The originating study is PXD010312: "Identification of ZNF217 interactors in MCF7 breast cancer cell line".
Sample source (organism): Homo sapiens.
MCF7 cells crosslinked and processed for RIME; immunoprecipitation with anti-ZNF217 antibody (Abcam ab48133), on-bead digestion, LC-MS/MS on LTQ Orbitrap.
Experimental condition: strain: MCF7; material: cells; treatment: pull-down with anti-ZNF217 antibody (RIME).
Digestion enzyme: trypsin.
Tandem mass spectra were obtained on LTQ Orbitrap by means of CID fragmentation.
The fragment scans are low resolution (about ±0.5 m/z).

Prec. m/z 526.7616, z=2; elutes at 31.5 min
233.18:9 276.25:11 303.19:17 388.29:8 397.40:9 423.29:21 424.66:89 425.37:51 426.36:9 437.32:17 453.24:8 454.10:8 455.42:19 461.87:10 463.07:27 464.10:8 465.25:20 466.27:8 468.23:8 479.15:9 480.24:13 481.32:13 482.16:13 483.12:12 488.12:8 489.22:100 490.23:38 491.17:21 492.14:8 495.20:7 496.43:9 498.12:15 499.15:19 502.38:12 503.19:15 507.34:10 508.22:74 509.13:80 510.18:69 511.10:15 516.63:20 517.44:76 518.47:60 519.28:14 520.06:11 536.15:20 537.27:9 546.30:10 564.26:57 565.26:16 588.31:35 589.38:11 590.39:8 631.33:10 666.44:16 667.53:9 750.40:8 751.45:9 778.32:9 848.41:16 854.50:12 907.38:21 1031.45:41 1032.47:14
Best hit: FGPYVGEQR - very high, 99%
Mods: none | Chemical formula: C48H69N13O14 | Calculated monoisotopic mass: 1051.5087 Da | Matched intensity: 36% | Bond coverage: 6 of 8 | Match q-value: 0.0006 | Protein: Histone-lysine N-methyltransferase MECOM (MECOM, Q03112) | Residues the ladder does not order: G6-E7, Q8-R9
Fragment assignments:
mz,ion
303.19,y2
424.66,y7^2+
453.24,y8^2+
465.25,b4
466.27,b4 isotope
489.22,y4
490.23,y4 isotope
517.44,prec-H2O^2+
546.30,b5-H2O
564.26,b5
565.26,b5 isotope
588.31,y5
589.38,y5 isotope
750.40,b7
751.45,y6
848.41,y7